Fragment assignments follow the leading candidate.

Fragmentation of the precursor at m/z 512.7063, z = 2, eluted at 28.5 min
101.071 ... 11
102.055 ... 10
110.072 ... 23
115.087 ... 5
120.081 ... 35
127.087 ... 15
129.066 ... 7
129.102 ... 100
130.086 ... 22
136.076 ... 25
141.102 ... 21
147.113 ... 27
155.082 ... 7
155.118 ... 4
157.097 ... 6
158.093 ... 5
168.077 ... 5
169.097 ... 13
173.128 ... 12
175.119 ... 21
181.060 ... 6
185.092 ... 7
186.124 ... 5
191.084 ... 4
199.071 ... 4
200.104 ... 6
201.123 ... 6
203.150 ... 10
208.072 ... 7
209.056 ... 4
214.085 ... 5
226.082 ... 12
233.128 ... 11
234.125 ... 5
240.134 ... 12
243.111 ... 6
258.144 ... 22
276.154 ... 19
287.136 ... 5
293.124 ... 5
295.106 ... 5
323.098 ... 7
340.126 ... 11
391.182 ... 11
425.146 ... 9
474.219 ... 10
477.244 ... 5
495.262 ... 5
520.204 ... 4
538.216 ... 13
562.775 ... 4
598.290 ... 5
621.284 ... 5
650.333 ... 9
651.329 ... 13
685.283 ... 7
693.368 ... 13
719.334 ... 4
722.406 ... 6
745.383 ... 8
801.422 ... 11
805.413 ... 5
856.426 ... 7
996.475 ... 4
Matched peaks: 101.071 = immonium Q; 102.055 = immonium E; 120.081 = immonium F; 129.102 = y1-18; 130.086 = y1-17; 147.113 = y1; 208.072 = b2-18; 209.056 = b2-17; 226.082 = b2; 258.144 = y2-18; 276.154 = y2; 323.098 = b3-17; 340.126 = b3; 391.182 = y3; 474.219 = y4-64; 520.204 = y4-18; 538.216 = y4; 621.284 = y5-64; 685.283 = y5
Putative IDs:
* (pyro)-QNNFM(ox)DEK - confident, 99%
Mods: cyclisation to pyroglutamate on the N-terminus and oxidation on M5
Formula: C42H61N11O17S
Calculated monoisotopic mass: 1023.3968 Da
Mass error: +1.3 ppm
Share of listed intensity explained: 47%
Bond coverage: 6 of 7
Precursor neutral mass: 1023.398 Da
Order not shown by the fragments: Q1-N2

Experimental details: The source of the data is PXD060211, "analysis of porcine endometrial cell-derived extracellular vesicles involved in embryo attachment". The sample originates from Sus scrofa domesticus. EVs isolated from serum-free conditioned medium of primary endometrial cells; proteins separated by 12.5% SDS-PAGE, in-gel trypsin digestion; nano-RP C18 LC (100 min gradient) on Q Exactive Plus, DDA; emPAI quantification. The enzyme used for digestion was trypsin.